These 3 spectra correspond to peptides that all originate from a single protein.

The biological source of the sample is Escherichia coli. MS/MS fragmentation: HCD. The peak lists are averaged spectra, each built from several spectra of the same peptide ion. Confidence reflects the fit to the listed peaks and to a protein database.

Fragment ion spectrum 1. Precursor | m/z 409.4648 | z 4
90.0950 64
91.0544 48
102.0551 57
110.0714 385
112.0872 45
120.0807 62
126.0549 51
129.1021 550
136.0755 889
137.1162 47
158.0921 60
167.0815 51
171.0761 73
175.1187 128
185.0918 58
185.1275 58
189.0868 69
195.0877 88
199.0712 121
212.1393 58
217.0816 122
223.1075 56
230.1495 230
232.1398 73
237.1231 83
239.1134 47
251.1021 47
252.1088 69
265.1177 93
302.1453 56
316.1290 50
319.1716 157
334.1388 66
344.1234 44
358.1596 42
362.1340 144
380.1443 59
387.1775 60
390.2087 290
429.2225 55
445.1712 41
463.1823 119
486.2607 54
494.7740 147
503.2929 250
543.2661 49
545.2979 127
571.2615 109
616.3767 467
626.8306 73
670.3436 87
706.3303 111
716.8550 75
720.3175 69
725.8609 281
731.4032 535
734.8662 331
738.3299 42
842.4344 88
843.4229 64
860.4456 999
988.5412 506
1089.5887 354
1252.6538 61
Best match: R(+10)ESYTKEDLLASGR
Estimated probability: 99%
Identified fragments:
mz,ion
102.0551,imm. E
112.0872,imm. R-NH3
136.0755,imm. Y
158.0921,y1-NH3
175.1187,y1
185.1275,int(LA)
189.0868,int(ES-CO)
199.0712,int(ES-H2O)
212.1393,int(TK-H2O)
217.0816,int(ES)
223.1075,int(SY-CO)
230.1495,int(TK)
232.1398,y2
251.1021,int(SY)
265.1177,b4-NH3^2+
319.1716,y3
358.1596,int(EDL)
362.1340,int(ESY-H2O)
380.1443,int(ESY)
390.2087,y4
486.2607,int(KEDL)
494.7740,y9^2+
503.2929,y5
545.2979,y10^2+
616.3767,y6
626.8306,y11^2+
670.3436,y12^2+
725.8609,y13-H2O^2+
731.4032,y7
734.8662,y13^2+
842.4344,y8-H2O
843.4229,y8-NH3
860.4456,y8
988.5412,y9
1089.5887,y10
1252.6538,y11

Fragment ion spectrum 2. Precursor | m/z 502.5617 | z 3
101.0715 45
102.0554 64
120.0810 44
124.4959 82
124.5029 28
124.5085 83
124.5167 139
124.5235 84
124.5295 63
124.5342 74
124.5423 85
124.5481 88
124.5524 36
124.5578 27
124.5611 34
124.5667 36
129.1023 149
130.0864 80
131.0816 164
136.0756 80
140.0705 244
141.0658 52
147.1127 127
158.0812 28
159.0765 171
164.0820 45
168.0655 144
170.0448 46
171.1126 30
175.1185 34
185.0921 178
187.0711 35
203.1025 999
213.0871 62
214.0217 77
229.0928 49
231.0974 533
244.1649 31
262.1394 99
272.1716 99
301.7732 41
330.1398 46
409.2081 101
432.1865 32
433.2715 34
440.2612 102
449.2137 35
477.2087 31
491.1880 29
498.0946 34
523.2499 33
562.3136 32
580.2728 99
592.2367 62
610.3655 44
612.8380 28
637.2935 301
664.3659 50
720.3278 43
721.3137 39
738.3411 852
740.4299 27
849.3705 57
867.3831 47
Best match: VVKMT(ph)ETGGNFDK
Estimated probability: 95%
Identified fragments:
mz,ion
102.0554,imm. E
120.0810,imm. F
129.1023,y1-H2O
130.0864,y1-NH3
147.1127,y1
229.0928,int(GGN)
262.1394,y2
330.1398,int(TGGN)
409.2081,y3
523.2499,y4
580.2728,y5
637.2935,y6
720.3278,y7-H2O
721.3137,y7-NH3
738.3411,y7
849.3705,y8-H2O
867.3831,y8

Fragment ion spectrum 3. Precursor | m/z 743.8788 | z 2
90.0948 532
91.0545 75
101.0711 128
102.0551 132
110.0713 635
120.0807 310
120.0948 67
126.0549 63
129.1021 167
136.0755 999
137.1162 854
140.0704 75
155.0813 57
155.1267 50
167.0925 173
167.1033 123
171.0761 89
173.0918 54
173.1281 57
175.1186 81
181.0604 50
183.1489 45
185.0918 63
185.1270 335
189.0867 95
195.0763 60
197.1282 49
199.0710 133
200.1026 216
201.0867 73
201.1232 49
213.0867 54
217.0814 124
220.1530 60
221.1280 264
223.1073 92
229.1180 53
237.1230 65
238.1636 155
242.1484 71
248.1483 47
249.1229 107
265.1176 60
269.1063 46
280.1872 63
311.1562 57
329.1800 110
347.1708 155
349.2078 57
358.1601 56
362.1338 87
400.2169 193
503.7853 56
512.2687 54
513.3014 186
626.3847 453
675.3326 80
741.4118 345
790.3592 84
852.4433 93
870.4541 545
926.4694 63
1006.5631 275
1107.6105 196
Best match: ESYTK(+8)EDLLASGR(+10)
Estimated probability: 99%
Identified fragments:
mz,ion
102.0551,a1
136.0755,imm. Y
185.1270,y1
189.0867,a2
199.0710,b2-H2O
201.1232,int(DL-CO)
217.0814,b2
220.1530,int(TK(+8)-H2O)
229.1180,int(DL)
237.1230,int(YT-CO)
238.1636,int(TK(+8))
242.1484,y2
265.1176,int(YT)
329.1800,y3
358.1601,int(EDL)
362.1338,b3-H2O
400.2169,y4
503.7853,y9^2+
513.3014,y5
626.3847,y6
741.4118,y7
852.4433,y8-H2O
870.4541,y8
1006.5631,y9
1107.6105,y10

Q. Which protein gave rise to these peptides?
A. 3-hydroxydecanoyl-[acyl-carrier-protein] dehydratase (fabA, P0A6Q3).

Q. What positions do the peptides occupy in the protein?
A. RESYTKEDLLASGR (5-18), ESYTKEDLLASGR (6-18), VVKMTETGGNFDK (40-52).

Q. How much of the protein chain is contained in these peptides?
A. 16% coverage, from 27 of 172 residues.